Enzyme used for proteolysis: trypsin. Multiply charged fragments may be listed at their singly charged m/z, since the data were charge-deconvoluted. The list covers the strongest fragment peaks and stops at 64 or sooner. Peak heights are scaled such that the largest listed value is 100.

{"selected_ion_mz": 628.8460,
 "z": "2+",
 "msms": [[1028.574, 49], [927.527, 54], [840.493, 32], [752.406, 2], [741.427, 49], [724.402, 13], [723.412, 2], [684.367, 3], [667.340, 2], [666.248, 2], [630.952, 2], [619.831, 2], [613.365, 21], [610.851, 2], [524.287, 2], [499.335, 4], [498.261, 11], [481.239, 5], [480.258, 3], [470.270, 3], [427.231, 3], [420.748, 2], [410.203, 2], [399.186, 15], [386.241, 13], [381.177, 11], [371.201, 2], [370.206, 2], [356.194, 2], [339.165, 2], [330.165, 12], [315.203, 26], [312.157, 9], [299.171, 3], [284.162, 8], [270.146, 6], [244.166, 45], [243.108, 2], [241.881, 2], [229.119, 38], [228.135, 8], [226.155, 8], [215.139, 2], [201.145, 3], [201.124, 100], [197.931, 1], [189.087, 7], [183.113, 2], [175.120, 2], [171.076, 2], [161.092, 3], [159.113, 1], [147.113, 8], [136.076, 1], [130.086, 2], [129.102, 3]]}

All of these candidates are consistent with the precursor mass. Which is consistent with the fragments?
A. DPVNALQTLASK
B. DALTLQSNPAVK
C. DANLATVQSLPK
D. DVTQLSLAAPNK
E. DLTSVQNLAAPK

Which one? E, DLTSVQNLAAPK. Series b and y, matched ions: 2 for A, 1 for B, 2 for C, 2 for D and 12 for E.

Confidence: confident, 99%
Peak identities: {"129.10": "y1-H2O", "130.09": "y1-NH3", "147.11": "y1", "161.09": "internal TS-CO", "171.08": "internal TS-H2O", "189.09": "internal TS", "201.12": "a2", "215.14": "internal LT", "226.16": "y2-H2O", "228.14": "internal VQ", "229.12": "b2", "243.11": "internal QN", "244.17": "y2", "299.17": "internal NLA", "312.16": "b3-H2O", "315.20": "y3", "330.17": "b3", "356.19": "internal QNL", "370.21": "internal NLAA", "386.24": "y4", "399.19": "b4-H2O", "420.75": "y8++", "427.23": "internal QNLA", "498.26": "b5-H2O", "613.37": "y6", "724.40": "y7-NH3", "741.43": "y7", "840.49": "y8", "927.53": "y9", "1028.57": "y10"}